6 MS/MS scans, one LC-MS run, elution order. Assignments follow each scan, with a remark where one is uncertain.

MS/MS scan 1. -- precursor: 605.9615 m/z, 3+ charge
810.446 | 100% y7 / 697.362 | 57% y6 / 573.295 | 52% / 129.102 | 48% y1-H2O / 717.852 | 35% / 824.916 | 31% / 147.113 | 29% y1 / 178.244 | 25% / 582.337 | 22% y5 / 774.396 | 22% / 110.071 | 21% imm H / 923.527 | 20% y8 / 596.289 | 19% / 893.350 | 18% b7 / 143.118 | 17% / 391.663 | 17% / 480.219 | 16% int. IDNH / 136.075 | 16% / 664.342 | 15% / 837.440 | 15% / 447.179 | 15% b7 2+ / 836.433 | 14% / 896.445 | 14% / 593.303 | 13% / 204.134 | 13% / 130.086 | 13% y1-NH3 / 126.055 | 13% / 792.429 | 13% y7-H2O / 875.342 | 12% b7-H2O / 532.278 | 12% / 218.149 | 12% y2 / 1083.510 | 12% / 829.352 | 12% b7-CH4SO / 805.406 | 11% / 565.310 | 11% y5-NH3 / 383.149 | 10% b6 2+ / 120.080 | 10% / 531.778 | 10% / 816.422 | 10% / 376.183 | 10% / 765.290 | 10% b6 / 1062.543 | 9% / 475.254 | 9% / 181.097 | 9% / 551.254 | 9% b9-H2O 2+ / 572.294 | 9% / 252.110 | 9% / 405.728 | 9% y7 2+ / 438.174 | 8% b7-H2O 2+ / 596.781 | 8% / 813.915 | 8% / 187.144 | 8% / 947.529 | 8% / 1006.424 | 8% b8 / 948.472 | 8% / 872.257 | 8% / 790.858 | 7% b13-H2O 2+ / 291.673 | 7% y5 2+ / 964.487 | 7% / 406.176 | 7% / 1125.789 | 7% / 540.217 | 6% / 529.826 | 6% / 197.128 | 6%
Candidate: MNDK[Carboxymethyl]AM[Oxidation]QIIDNHLAK
Assignment confidence: 45%
Other possibilities: M[Oxidation]NDK[Carboxymethyl]AMQIIDNHLAK, 25%
The peaks do not settle the modification site.
Precursor neutral mass: 1814.863 Da

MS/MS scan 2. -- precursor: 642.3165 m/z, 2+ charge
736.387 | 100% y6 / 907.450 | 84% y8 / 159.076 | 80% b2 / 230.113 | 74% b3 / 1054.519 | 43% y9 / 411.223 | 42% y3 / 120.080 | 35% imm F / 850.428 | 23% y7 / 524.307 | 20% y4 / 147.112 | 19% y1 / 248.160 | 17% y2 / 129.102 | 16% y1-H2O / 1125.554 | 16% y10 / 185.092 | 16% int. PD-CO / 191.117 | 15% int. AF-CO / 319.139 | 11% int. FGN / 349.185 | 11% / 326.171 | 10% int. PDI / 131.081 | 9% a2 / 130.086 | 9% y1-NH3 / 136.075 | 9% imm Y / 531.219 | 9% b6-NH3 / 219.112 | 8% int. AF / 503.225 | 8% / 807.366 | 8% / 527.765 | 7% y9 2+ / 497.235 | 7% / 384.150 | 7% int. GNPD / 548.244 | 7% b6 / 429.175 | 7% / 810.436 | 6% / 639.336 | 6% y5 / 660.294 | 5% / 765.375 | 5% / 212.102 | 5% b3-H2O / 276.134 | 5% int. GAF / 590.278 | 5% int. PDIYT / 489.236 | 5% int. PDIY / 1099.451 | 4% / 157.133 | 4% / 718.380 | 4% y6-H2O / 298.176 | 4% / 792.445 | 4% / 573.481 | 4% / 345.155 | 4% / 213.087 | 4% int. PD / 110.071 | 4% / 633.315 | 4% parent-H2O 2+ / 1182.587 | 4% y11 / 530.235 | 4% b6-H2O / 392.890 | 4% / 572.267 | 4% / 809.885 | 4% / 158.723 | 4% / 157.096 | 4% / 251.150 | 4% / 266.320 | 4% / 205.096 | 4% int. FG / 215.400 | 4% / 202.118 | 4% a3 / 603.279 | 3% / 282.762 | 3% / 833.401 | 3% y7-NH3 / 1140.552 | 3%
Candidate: TGAFGNPDIYTK
Assignment confidence: 99%
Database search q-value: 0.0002
Precursor neutral mass: 1282.618 Da

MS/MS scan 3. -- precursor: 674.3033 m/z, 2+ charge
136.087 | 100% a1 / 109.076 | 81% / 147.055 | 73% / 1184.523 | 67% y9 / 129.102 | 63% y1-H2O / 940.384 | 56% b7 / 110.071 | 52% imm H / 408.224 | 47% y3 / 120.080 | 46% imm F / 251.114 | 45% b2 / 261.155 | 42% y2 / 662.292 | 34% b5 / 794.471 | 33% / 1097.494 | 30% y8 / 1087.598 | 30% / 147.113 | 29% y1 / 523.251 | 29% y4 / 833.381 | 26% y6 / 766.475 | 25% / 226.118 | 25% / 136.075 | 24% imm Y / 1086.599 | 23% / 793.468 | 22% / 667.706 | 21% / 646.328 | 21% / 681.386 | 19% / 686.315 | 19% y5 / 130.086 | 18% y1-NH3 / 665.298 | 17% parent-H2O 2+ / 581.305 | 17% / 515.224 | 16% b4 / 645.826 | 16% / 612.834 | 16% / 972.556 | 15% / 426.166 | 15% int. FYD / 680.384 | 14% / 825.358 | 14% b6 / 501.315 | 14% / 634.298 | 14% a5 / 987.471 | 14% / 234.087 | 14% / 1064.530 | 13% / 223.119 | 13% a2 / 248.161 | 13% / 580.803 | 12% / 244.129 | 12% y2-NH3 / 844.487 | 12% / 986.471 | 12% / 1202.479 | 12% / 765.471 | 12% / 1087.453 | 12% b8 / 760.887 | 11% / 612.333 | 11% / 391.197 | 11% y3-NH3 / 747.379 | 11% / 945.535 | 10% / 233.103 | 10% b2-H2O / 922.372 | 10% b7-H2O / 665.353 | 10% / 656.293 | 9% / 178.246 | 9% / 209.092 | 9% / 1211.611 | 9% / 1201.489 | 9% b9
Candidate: [Delta:H(2)C(2)]-HSTYFYDFNK
Assignment confidence: 45%
Precursor neutral mass: 1346.592 Da

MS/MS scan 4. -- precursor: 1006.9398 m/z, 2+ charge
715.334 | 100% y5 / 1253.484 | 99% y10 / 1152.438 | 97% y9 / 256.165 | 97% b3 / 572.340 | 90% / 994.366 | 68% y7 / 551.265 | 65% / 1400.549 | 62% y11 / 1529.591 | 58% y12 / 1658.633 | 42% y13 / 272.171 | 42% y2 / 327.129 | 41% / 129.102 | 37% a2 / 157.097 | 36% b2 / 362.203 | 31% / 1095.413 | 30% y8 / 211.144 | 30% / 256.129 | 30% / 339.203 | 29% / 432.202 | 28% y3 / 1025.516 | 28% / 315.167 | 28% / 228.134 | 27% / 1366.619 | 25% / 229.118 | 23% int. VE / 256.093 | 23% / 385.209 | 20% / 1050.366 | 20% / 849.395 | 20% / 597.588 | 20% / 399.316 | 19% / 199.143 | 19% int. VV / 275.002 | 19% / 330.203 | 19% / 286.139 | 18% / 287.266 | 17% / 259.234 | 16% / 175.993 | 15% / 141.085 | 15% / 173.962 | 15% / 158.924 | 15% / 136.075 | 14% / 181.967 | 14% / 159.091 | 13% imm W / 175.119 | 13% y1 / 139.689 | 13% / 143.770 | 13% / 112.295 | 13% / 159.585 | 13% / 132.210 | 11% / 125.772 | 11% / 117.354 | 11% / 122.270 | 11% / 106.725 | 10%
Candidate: GVVVEEFTGTGC[Cysteinyl]PWC[Carbamidomethyl]PR
Assignment confidence: 90%
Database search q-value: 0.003
Precursor neutral mass: 2011.865 Da

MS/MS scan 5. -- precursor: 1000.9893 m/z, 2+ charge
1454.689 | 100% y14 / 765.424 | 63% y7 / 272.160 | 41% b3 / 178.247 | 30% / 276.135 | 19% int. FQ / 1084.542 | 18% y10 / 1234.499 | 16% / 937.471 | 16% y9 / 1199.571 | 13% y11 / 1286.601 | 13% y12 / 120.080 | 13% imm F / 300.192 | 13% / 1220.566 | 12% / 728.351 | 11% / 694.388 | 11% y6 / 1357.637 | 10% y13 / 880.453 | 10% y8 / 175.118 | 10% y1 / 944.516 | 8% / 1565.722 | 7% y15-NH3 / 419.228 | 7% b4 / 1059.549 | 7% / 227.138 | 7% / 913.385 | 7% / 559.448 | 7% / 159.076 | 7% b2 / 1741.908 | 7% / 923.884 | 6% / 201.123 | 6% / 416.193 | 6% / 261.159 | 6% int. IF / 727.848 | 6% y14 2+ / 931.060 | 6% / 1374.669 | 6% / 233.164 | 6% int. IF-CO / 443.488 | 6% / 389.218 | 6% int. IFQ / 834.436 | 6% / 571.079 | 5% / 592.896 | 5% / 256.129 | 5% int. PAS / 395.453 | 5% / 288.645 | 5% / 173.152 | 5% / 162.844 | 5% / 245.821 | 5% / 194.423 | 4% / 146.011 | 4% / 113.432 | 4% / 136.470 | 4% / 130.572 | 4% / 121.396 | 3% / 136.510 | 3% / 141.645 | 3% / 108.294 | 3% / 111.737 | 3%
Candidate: SAIFQPASDFGN[Deamidated]AGSVYIR
Assignment confidence: 99%
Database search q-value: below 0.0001
Precursor neutral mass: 1999.964 Da

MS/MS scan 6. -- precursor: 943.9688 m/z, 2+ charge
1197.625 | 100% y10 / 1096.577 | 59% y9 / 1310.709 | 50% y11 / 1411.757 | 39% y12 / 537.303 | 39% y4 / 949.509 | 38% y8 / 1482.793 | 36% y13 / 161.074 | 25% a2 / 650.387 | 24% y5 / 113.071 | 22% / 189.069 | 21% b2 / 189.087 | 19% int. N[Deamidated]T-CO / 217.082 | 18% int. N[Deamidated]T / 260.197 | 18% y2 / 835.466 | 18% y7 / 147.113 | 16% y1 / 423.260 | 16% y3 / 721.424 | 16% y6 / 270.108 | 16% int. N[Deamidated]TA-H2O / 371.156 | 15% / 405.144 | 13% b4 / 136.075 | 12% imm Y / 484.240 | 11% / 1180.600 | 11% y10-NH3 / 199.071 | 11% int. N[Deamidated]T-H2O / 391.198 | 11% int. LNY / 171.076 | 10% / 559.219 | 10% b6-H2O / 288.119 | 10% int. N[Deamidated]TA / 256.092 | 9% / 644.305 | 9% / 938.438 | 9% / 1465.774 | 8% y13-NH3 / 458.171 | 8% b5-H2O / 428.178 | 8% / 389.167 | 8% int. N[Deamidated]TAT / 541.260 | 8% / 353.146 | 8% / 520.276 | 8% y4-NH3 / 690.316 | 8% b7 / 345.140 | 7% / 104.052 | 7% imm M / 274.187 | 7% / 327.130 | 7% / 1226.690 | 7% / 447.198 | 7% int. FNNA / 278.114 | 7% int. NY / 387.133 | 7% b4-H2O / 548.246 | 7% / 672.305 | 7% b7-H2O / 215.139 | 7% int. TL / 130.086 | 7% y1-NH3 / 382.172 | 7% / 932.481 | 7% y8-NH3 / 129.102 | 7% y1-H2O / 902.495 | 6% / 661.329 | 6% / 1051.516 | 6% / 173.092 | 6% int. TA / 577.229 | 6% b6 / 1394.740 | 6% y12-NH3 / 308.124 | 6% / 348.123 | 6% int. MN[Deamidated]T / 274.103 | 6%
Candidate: GMN[Deamidated]TATLTFNNALNYLK
Assignment confidence: 95%
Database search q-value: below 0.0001
Precursor neutral mass: 1885.923 Da

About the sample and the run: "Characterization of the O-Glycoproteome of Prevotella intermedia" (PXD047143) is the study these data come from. This one is from Prevotella intermedia ATCC 25611 = DSM 20706. Sample conditions: strain: ATCC 25611. Proteolytic enzyme: trypsin. Instrument used: Orbitrap Fusion Lumos.